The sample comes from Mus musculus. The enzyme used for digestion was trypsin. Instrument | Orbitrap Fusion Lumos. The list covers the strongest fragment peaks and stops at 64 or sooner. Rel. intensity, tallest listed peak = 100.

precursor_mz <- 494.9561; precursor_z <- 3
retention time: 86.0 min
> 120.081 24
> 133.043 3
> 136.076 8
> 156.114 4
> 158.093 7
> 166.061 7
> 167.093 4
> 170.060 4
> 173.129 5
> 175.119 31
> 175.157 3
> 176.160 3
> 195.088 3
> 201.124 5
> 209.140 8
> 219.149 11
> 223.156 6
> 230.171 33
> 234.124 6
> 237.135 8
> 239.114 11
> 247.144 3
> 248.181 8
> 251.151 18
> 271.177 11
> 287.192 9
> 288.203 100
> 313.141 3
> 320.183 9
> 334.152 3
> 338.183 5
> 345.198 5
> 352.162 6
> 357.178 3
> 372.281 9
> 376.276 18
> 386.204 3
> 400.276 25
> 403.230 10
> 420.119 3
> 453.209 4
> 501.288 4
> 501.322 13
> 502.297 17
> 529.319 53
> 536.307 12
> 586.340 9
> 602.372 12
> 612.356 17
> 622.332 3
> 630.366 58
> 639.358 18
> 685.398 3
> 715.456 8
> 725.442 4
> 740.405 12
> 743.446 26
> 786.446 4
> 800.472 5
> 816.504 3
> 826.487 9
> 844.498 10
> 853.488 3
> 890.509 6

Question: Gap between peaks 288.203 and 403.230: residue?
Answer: The match is aspartate (D): gap 115.027, residue mass 115.027.

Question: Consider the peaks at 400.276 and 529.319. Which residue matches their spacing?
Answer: The residue mass of glutamate (E) is 129.043, which matches the gap of 129.043.

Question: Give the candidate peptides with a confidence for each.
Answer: [TMT6plex]-GLETLTHVDLR
Certainty: almost certain, 99%

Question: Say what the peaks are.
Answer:
  158.093 y1-NH3
  175.119 y1
  209.140 internal-HV-CO
  230.171 cleaved tag
  237.135 internal-HV
  239.114 internal-TH
  271.177 y2-NH3
  287.192 b1
  288.203 y2
  320.183 y5 2+
  338.183 internal-THV
  352.162 internal-HVD
  372.281 a2
  386.204 y3-NH3
  400.276 b2
  403.230 y3
  453.209 internal-THVD
  501.322 a3
  502.297 y4
  529.319 b3
  602.372 a4
  612.356 b4-H2O
  622.332 y5-NH3
  630.366 b4
  639.358 y5
  715.456 a5
  725.442 b5-H2O
  740.405 y6
  743.446 b5
  816.504 a6
  826.487 b6-H2O
  844.498 b6
  853.488 y7

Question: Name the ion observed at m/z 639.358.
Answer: The peak at m/z 639.358 is the ion y5, which here means the last 5 residues (HVDLR), charge 1+.

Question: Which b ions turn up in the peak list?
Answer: b1, b2, b3, b4, b5 and b6.

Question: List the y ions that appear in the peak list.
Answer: y1, y2, y3, y4, y5, y6 and y7.